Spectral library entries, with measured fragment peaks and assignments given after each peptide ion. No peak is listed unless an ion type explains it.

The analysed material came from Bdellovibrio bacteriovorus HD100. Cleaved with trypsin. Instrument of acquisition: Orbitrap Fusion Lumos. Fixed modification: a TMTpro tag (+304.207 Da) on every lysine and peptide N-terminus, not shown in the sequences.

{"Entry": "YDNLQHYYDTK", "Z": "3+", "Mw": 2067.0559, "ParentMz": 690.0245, "peaks": [[110.071,75,"immonium H"],[273.134,13,"internal-HY-CO"],[301.129,14,"internal-HY"],[305.214,9,"tag ion"],[440.282,3,"a1"],[451.319,26,"y1"],[468.277,14,"b1"],[493.251,2,"internal-NLQH"],[538.277,40,"b6++"],[552.367,47,"y2"],[565.793,13,"y6++"],[583.304,34,"b2"],[619.810,6,"b7++"],[667.393,43,"y3"],[697.346,83,"b3"],[743.384,2,"y9++"],[750.344,2,"b9-NH3++"],[758.854,5,"b9++"],[759.355,7,"b9++ M+1"],[782.435,17,"a4"],[810.430,54,"b4"],[830.456,66,"y4"],[910.494,13,"a5"],[938.488,100,"b5"],[993.519,36,"y5"],[1047.556,2,"a6"],[1075.547,5,"b6"],[1112.574,1,"y6-H2O"],[1130.577,12,"y6"],[1238.615,3,"b7"],[1258.634,1,"y7"],[1516.689,1,"b9"]]}
Chance of being right: 99%